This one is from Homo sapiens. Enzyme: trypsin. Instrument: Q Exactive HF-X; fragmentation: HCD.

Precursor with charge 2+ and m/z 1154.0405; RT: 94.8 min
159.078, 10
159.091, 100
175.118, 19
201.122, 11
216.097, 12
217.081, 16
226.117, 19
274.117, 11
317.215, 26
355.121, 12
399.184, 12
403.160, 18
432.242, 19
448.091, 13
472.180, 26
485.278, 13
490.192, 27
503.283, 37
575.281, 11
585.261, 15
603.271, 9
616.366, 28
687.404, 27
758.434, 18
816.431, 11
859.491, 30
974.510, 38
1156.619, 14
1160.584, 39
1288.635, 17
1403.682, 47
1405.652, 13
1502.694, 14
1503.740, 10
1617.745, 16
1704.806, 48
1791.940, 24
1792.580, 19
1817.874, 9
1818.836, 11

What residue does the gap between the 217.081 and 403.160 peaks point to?
The gap is 186.079, which matches tryptophan (W), residue mass 186.079.

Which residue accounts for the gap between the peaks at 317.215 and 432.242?
The distance between the peaks is 115.027, which fits the residue mass of aspartate (D), 115.027.

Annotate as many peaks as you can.
m/z 317.215: y3 +GIK
m/z 432.242: y4 +D
m/z 503.283: y5 +A
m/z 616.366: y6 +L
m/z 687.404: y7 +A
m/z 758.434: y8 +A
m/z 859.491: y9 +T
m/z 974.510: y10 +D
m/z 1160.584: y11 +W
m/z 1288.635: y12 +Q
m/z 1403.682: y13 +D
m/z 1617.745: y15 +DV
m/z 1704.806: y16 +S
m/z 1817.874: y17 +L
m/z 217.081: b2 +TD
m/z 403.160: b3 +W
m/z 490.192: b4 +S
m/z 603.271: b5 +L
m/z 485.278: y5-H2O
m/z 472.180: b4-H2O
m/z 585.261: b5-H2O
m/z 575.281: a5
m/z 201.122: SL internal
m/z 274.117: WS internal
m/z 159.091: imm W

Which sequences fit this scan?
TDWSLSDVDQWDTAALADGIK 0.99

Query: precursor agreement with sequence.
The deviation from the calculated m/z of 1154.0424 is -1.7 ppm.

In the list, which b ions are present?
b2, b3, b4 and b5.

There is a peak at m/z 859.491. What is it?
The ion y9 gives the peak at m/z 859.491; it corresponds to the last 9 residues (TAALADGIK), charge 1+.

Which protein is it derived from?
Phosphatidylinositol 3-kinase regulatory subunit beta (PIK3R2, O00459), residues 155 to 175.